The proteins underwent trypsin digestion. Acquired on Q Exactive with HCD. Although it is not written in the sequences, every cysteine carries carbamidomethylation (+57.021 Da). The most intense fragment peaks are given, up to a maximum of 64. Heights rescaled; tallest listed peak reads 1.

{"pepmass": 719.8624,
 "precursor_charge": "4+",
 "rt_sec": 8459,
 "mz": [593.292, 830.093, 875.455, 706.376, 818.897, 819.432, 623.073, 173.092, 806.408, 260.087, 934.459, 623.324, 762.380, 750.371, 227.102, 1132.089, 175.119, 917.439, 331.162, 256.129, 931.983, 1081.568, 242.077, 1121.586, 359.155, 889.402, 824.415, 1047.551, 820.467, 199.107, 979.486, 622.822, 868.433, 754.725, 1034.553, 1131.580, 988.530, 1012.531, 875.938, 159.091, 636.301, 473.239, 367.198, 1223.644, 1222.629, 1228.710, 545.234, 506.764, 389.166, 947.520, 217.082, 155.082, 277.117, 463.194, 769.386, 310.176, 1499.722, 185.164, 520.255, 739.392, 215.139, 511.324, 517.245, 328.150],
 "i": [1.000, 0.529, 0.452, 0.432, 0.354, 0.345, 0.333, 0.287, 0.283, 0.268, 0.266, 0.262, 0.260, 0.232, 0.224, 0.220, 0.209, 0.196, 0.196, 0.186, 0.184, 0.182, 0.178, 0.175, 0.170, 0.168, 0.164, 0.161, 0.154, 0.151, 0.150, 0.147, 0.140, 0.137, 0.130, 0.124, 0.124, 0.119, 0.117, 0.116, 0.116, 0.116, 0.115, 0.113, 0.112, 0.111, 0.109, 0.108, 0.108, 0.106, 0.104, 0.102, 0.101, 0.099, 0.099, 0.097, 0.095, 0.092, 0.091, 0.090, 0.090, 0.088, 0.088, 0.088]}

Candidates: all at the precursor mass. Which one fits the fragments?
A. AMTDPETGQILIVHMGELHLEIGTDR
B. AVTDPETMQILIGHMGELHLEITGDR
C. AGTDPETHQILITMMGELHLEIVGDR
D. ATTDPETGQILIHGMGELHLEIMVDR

Option D, ATTDPETGQILIHGMGELHLEIMVDR. Matched b and y ions per candidate: 1 for A, 1 for B, 4 for C and 16 for D.

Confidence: very high
Matched peaks: 155.08 (b2-H2O), 173.09 (b2), 175.12 (y1), 256.13 (b3-H2O), 328.15 (internal-PET), 389.17 (b4), 473.24 (internal-EIMV), 506.76 (y8++), 520.26 (y4), 750.37 (y13++), 754.73 (y20+++), 762.38 (y6), 818.90 (y14++), 868.43 (y23+++), 875.46 (y7), 931.98 (y16++), 988.53 (y17++), 1012.53 (y8), 1131.58 (y20++), 1132.09 (y20++ M+1), 1222.63 (b12-H2O), 1499.72 (y13)
Probable co-eluting peptide: GSDVWFELTSSQLLPEGYK/3 at m/z 719.36, with 260.09 (b3), 310.18 (y2), 359.16 (b4), 367.20 (y3), 545.23 (b5), 593.29 (y5), 706.38 (y6), 947.52 (y8), 1034.55 (y9), 1121.59 (y10)